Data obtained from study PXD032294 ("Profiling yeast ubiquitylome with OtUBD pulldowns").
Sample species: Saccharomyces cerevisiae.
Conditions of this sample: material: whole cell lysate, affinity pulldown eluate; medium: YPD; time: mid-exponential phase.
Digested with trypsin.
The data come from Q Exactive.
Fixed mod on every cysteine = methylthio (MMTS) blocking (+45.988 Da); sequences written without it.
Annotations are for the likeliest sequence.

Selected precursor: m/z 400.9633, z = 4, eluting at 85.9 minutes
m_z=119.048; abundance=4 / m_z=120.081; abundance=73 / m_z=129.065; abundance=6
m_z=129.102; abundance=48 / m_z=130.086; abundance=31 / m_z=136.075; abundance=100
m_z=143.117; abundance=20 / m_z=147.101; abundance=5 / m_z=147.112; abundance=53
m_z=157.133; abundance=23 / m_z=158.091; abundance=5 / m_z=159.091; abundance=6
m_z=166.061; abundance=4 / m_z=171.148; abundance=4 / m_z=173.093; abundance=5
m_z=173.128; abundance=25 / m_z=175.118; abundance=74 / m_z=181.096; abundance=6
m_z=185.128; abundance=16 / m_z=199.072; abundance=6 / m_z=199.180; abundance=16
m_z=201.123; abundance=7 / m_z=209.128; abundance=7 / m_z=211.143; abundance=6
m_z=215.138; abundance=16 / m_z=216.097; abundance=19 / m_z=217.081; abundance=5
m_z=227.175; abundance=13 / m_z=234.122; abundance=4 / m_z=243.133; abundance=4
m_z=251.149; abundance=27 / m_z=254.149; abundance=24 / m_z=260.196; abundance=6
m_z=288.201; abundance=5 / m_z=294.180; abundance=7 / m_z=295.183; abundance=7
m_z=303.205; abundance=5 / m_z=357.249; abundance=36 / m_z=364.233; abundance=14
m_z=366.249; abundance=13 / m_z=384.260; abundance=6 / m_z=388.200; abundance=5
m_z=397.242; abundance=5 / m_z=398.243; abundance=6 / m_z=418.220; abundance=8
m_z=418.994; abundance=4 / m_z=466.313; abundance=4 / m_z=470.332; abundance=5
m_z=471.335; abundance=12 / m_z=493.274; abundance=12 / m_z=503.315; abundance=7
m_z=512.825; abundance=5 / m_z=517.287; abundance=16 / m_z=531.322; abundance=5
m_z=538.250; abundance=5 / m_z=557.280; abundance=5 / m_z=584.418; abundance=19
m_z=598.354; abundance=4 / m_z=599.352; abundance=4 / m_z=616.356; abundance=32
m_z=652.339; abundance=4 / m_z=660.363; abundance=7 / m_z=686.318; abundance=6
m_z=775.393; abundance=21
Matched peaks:
147.112  y(1) +K
260.196  y(2) +L
531.322  y(4) +DR
660.363  y(5) +E
775.393  y(6) +D
388.200  y(6)^2
251.149  b(2) +IH
364.233  b(3) +L
493.274  b(4) +E
129.102  y(1)-18
130.086  y(1)-17
136.075  imm. Y
Proposed sequence: IHLEYGIDEDRLK
Reliability: almost certain, 99%
Mods: none
Theoretical neutral mass: 1599.8257 Da
Error: -1.0 ppm
Share of listed intensity explained: 34%
Bond coverage: 8 of 12
From protein: Phospholipase D1 (SPO14, P36126)
Location: 315-327
Species: Saccharomyces cerevisiae